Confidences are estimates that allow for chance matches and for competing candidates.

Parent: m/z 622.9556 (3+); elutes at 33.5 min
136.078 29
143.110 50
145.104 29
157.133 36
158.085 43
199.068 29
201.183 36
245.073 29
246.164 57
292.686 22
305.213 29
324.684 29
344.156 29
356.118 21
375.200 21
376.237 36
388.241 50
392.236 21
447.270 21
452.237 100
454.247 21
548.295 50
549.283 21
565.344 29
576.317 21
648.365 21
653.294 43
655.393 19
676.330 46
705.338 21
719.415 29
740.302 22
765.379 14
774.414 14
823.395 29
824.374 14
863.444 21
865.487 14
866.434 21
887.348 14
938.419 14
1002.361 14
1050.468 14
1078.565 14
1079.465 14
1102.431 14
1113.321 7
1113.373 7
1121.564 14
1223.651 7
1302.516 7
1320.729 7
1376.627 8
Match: (itraq8)-M(ox)LTAQDM(ox)SYDEAR
Probability: 0.90
Competing matches: none found
Modifications: an iTRAQ 8-plex tag on the N-terminus, oxidation on M1 and oxidation on M7
Molecular formula: C69[13C]7H123N20[15N]O29S2
Precursor error: +0.4 ppm
Bond coverage: 5 of 12
Protein: Spectrin beta chain, non-erythrocytic 1 (SPTBN1, Q01082)
Position in protein: 1295-1307
Order taken from the database: M1-L2, T3-Q5, M7-S8, Y9-D10, E11-R13
Assignments: 136.078 -> immonium Y, 305.213 -> intact tag, 375.200 -> y3+, 648.365 -> b3-H2O+, 653.294 -> y5+, 719.415 -> b4-H2O+, 865.487 -> b5+, 887.348 -> y7+, 1302.516 -> y11+

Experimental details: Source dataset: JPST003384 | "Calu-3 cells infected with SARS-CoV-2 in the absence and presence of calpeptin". Taxonomy: Homo sapiens. Sample details: strain: Calu-3; material: cells. The protease used was trypsin. Instrument used: TripleTOF 5600.